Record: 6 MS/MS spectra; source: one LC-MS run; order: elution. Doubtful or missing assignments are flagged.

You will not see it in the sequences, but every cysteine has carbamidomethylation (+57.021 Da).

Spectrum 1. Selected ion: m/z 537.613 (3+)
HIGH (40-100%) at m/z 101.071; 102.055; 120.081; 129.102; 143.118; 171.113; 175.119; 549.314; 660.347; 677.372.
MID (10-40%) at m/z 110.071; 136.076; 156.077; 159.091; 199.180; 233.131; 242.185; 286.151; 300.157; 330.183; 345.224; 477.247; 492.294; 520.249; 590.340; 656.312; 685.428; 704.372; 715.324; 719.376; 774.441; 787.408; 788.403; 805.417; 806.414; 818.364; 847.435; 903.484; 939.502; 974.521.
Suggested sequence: LKGGSFNTEQGFGLR (secure, 99%)
PTMs: none; Explained intensity: 58%; Bonds covered: 8 of 14
Labelled peaks:
677.372 y6
549.314 y5
143.118 internal GL-CO
175.119 y1
171.113 internal GL
102.055 Imm-E
120.081 Imm-F
101.071 Imm-Q
660.347 y6-NH3
806.414 y7
345.224 y3
704.372 b7
492.294 y4
242.185 b2
805.417 b8
787.408 b8-H2O

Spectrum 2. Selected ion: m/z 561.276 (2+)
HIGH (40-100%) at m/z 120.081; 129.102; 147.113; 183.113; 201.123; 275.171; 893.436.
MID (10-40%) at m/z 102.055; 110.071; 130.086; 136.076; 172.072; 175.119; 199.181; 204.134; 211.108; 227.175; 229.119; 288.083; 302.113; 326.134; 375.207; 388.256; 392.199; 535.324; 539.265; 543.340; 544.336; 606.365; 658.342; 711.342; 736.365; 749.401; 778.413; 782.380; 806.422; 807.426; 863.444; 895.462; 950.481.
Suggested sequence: GNSGGPLFNMK (secure, 99%)
PTMs: none; Explained intensity: 30%; Bonds covered: 7 of 10
Labelled peaks:
129.102 y1-H2O
147.113 y1
120.081 Imm-F
749.401 y6
172.072 b2
863.444 y8
950.481 y9
539.265 y4
806.422 y7
130.086 y1-NH3
375.207 y6²⁺
392.199 y3

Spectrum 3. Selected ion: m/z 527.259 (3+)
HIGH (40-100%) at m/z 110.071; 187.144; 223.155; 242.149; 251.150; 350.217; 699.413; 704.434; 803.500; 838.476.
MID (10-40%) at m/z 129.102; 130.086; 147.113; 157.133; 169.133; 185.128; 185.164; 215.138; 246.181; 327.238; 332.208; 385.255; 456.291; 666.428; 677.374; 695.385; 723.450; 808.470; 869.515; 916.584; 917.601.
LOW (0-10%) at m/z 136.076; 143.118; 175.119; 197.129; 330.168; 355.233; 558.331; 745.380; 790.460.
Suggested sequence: DNPVFYVQYAHAR (uncertain, 60%)
Labelled peaks:
110.071 Imm-H
136.076 Imm-Y
175.119 y1
745.380 y6
Likely co-fragmented peptide: HLVPFTIVK, 2+, precursor 527.33. Ions: y1 147.113, y2 246.181, b2 251.150, b3 350.217, b6 695.385, y6 704.434, y7 803.500, b7 808.470, y8 916.584

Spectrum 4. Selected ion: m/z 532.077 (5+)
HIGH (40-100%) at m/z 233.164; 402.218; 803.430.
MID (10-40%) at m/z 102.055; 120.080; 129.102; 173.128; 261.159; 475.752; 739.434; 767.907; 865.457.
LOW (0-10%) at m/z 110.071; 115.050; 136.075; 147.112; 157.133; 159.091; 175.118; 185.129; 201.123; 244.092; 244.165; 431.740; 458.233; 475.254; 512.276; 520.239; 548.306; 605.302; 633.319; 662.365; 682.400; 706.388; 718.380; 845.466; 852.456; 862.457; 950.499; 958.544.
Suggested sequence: GGEDWKPPALAPDQVHLYGLHTVR (probable, 90%)
PTMs: none; Explained intensity: 34%; Bonds covered: 9 of 23
Labelled peaks:
803.430 y14²⁺
767.907 y13²⁺
102.055 Imm-E
115.050 b2
512.276 y13³⁺
136.075 Imm-Y
159.091 Imm-W
110.071 Imm-H
175.118 y1
845.466 y7
548.306 y9²⁺
244.092 b3
682.400 y6
958.544 y8

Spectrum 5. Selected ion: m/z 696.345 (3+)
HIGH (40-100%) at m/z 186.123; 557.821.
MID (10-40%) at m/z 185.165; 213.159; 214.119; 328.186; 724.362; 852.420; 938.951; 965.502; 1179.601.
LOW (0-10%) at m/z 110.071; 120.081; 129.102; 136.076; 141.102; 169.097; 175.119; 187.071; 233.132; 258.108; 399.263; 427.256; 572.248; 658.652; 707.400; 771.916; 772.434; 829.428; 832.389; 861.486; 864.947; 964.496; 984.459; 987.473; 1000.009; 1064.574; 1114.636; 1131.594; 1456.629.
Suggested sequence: IPGGVLEEGREIDDVMMAR (uncertain, 60%)
Labelled peaks:
938.951 y17²⁺
175.119 y1
987.473 y18²⁺
658.652 y18³⁺
832.389 y14²⁺
Likely co-fragmented peptide: VLDVLQSEGYIR, 2+, precursor 696.38. Ions: b2 213.159, b3 328.186, b4 427.256, y6 724.362, y7 852.420, y8 965.502, y9 1064.574, y10 1179.601

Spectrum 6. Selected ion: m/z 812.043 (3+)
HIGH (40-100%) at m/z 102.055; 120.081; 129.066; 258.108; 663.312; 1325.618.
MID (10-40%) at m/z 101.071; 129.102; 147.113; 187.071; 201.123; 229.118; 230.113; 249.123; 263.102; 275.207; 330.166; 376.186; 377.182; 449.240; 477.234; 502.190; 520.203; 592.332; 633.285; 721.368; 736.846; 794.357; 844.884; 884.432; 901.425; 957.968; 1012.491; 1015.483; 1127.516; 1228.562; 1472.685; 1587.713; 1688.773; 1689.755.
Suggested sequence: AGEFDILTDFPTDQYEWMKK (secure, 99%)
PTMs: none; Explained intensity: 95%; Bonds covered: 17 of 19
Labelled peaks:
1325.618 y10
258.108 b3
129.066 b2
120.081 Imm-F
102.055 Imm-E
663.312 y10²⁺
901.425 y14²⁺
844.884 y13²⁺
736.846 y11²⁺
520.203 b5
187.071 internal GE
330.166 internal LTD
376.186 internal FDI
1012.491 y7
1472.685 y11
1228.562 y9
129.102 y1-H2O
592.332 y4
229.118 internal DI
1688.773 y13
147.113 y1
1587.713 y12
502.190 b5-H2O
1015.483 y16²⁺
230.113 a3
633.285 b6
275.207 y2
263.102 internal FD
957.968 y15²⁺
884.432 y6
477.234 internal LTDF
101.071 a2
794.357 y12²⁺
721.368 y5
1127.516 y8
201.123 internal DI-CO

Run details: For digestion, trypsin was used. Note that the data were acquired on Orbitrap Exploris 480 with HCD fragmentation.